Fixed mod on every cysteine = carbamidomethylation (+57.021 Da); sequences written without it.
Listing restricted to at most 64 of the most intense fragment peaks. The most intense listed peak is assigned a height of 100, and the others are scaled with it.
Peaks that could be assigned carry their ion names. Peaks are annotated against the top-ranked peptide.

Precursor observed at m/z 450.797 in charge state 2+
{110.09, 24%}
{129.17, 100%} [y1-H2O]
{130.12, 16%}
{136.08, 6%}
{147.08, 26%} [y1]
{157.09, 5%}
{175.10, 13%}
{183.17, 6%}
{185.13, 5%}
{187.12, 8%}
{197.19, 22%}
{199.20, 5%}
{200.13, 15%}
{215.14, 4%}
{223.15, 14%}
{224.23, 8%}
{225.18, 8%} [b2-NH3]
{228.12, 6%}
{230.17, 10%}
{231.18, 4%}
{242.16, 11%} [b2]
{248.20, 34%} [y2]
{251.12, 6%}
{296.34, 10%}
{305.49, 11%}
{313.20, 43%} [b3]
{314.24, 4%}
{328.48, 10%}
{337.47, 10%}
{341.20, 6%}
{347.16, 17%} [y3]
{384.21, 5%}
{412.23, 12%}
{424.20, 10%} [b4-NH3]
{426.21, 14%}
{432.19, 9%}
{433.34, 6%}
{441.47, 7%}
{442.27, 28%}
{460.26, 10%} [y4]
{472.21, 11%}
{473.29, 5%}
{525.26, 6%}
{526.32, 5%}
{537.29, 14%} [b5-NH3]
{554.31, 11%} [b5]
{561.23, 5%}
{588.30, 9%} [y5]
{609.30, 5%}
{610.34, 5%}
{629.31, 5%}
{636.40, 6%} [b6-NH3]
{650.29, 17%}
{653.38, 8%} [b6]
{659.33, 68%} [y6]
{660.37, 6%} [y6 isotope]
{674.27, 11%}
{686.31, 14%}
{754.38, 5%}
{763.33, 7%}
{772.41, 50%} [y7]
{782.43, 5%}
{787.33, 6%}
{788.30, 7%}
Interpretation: KLAQLVTK, probability 99%
Modifications: none; Elemental formula: C41H77N11O11; Theoretical neutral mass: 899.5804 Da; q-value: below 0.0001; Source protein: Uncharacterized protein (SPN3US_0083, G5DEH6); Protein's organism: Salmonella phage; Observed mass: 899.579 Da; Order not shown by the fragments: none

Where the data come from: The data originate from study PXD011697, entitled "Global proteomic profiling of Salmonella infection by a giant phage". Species sampled: Salmonella phage SPN3US. Recorded for this sample: material: cells; medium: M9CA medium with glucose. enzyme=trypsin. The peptides were measured on Orbitrap Fusion Lumos. Expect fragment mass errors of up to 0.5 m/z.